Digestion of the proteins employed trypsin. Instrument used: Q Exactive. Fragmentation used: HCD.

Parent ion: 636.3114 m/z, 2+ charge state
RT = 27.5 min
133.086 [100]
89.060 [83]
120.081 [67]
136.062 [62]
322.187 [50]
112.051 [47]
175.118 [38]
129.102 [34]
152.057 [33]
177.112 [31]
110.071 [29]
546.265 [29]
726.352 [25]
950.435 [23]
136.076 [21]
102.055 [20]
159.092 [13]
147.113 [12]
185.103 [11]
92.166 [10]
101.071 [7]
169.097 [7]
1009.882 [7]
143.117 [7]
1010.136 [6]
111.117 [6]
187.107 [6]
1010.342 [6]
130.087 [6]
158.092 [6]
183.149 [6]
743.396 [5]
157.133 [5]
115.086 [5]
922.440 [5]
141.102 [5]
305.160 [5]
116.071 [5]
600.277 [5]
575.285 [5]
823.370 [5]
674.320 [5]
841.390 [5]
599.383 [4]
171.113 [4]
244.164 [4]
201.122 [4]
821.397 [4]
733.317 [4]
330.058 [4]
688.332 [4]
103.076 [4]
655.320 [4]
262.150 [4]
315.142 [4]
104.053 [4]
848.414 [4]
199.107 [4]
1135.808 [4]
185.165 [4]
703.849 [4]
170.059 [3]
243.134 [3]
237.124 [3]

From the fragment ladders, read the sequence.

Precursor record: m/z 636.3114 | charge 2+ | neutral mass 1270.608 Da.

y series (read from the C-terminus; start 19.018, water plus a proton):
y1 175.118: +156.100 = R
y2 322.187: +147.069 = F
y? 655.320: +333.133 = maybe F + W, or M(+15.99) + W; order not shown
y? 726.352: +71.032 = A
y? 841.390: +115.038 = D
Last y ion to whole peptide (MH+): 430.23 = an unread stretch

b series, reading in from the N-terminus, initial value a proton (1.007):
b? 185.103: +184.096 = maybe P + S; order not shown
b? 546.265: +361.162 = an unread stretch
b? 674.320: +128.055 = maybe Q, or A + G; order not shown
b? 821.397: +147.077 = F
b? 950.435: +129.038 = E
From: last b ion; to: whole peptide (MH+ - H2O); difference: 303.17 = maybe F + R; order not shown

From b 185.103, y 841.390 and the neutral mass: 246.13 = maybe F + V; order not shown
From b 674.320, y 655.320 and the neutral mass: 57.02 = G

Partial sequence: <184.096><246.13>DAGFEFR.

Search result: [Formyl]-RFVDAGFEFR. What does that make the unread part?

[Formyl]-R accounts for the 184.096 gap (calc. 184.096).
FV accounts for the 246.13 gap (calc. 246.137).
The whole peptide comes to 1270.609 Da, against 1270.608 measured.

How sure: probable
What each peak is:
  102.055 imm(E)
  120.081 imm(F)
  158.092 y1-NH3
  175.118 y1
  185.103 b1
  305.160 y2-NH3
  315.142 b2-NH3
  322.187 y2
  546.265 b4
  600.277 b5-NH3
  655.320 y5
  674.320 b6
  726.352 y6
  821.397 b7
  823.370 y7-H2O
  841.390 y7
  922.440 y8-H2O
  950.435 b8